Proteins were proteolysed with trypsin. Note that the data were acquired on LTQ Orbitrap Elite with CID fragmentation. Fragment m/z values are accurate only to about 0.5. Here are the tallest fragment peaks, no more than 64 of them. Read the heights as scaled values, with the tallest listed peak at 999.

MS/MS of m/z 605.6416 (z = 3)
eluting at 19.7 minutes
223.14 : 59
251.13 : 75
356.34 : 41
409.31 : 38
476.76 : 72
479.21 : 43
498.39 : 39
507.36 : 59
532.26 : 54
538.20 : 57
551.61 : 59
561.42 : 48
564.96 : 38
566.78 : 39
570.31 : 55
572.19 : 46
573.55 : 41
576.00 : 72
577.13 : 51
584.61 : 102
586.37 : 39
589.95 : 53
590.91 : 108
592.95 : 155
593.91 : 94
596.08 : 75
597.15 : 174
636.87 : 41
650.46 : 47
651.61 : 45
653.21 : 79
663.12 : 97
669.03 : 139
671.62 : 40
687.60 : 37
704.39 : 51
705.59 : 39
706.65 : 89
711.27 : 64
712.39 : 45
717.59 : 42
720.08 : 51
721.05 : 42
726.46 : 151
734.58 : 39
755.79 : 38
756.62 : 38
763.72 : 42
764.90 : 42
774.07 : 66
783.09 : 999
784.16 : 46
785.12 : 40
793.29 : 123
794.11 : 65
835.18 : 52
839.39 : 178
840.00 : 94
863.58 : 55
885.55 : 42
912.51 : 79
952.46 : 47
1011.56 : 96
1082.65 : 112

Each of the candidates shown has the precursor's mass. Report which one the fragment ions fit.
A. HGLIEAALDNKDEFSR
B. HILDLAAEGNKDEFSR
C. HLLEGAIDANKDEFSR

It is B, HILDLAAEGNKDEFSR.

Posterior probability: 0.99
Fragment ions:
223.14  a2
251.13  b2
409.31  y3
476.76  y8++
479.21  b4
538.20  y4
653.21  y5
663.12  b6
669.03  y12++
726.46  y13++
783.09  y14++
839.39  y15++
952.46  y8